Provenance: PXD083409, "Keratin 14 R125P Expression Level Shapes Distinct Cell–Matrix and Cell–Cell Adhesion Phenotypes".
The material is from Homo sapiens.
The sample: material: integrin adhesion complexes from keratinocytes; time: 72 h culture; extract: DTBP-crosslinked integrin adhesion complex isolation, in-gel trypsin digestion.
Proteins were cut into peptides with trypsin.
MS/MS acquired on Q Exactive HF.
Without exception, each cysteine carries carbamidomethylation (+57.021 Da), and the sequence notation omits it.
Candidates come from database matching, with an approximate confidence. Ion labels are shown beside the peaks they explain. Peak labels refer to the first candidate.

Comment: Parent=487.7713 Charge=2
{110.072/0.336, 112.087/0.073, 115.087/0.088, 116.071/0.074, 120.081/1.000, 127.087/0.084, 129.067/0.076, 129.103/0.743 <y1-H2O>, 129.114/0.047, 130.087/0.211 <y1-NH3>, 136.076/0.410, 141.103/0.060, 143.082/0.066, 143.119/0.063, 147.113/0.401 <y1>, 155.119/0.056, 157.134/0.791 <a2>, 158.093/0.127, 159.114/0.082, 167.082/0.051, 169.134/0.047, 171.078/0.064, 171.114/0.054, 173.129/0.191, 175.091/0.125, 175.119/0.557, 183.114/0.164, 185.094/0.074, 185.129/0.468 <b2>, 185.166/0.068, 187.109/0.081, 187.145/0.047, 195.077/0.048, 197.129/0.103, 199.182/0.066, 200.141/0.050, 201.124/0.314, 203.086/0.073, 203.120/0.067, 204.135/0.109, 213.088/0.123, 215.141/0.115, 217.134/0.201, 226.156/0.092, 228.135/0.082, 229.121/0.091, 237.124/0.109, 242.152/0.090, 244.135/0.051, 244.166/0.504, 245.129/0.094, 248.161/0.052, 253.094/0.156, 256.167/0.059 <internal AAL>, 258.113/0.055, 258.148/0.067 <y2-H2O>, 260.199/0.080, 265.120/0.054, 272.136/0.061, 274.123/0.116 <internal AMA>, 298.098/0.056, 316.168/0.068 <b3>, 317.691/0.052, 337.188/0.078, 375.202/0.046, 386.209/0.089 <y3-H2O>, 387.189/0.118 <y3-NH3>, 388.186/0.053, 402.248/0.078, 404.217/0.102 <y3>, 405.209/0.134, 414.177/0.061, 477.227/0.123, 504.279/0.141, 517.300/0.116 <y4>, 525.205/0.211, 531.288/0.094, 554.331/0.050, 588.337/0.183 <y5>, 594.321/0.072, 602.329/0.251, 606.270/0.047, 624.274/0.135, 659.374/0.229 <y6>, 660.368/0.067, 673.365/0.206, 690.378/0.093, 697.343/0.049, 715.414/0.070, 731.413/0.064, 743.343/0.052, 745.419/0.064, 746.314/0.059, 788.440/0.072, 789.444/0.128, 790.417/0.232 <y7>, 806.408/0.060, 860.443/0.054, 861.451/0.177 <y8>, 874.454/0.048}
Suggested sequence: LAMAALQEK (near certain, 99%)
Modified residues: none; Chemical formula: C42H75N11O13S; Monoisotopic mass: 973.5267 Da; Precursor error: +1.4 ppm; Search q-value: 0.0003; Protein's organism: Homo sapiens; Measured neutral mass: 973.528 Da